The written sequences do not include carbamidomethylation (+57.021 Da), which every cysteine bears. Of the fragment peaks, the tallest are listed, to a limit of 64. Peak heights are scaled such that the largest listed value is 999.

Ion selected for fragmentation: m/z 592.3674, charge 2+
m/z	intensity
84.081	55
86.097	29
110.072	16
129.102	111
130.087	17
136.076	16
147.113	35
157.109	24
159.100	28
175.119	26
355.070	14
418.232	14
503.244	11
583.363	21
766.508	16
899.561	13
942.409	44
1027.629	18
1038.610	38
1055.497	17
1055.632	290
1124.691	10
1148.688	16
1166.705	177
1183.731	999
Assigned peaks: 147.113: y1; 418.232: y4; 899.561: y8; 1027.629: y9; 766.508: b6; 129.102: y1-H2O; 130.087: y1-NH3; 583.363: precursor-H2O 2+; 1183.731: precursor; 84.081: immonium K-NH3; 86.097: immonium L/I
Interpretation: RQVLIRPSSK
Match confidence: weak
Other possibilities: RQVLLRPSSK, weak
I/L variants: identical fragment masses.
Measured neutral mass: 1182.720 Da

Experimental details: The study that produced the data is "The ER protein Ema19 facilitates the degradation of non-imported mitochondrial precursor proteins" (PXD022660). Organisms in this study: Chlamydomonas reinhardtii and Saccharomyces cerevisiae. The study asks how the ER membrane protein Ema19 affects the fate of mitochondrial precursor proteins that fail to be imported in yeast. The sample: material: cell lysate; medium: full medium with 2% glucose; extract: GFP-Trap co-immunoprecipitation, on-bead tryptic digest. Peptides were generated by digestion with trypsin. Instrument: Q Exactive HF. Processing: isotope clusters collapsed and converted to charge 1; other peaks left as measured.